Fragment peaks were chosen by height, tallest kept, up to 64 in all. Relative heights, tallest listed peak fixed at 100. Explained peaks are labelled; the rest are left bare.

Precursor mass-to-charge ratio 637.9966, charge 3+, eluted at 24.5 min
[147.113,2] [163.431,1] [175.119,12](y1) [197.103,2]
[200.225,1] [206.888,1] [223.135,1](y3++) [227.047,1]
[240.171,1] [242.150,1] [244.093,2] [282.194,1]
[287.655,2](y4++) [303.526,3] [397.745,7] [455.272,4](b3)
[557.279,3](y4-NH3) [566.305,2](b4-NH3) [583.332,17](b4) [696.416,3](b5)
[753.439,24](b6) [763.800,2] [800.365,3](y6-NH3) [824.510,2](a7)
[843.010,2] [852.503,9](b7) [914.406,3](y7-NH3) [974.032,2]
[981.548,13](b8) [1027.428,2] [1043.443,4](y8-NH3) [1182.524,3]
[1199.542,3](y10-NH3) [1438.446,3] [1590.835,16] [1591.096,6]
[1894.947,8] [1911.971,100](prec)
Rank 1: [Carbamidomethyl]-RLQQIGVENNEENRR
Reliability: likely
Observed mass: 1910.968 Da

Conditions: The sample was sourced from Schistosoma mansoni. Sample details: material: esophageal fragment; time: adult, 45 days after mouse infection. The digestion used trypsin.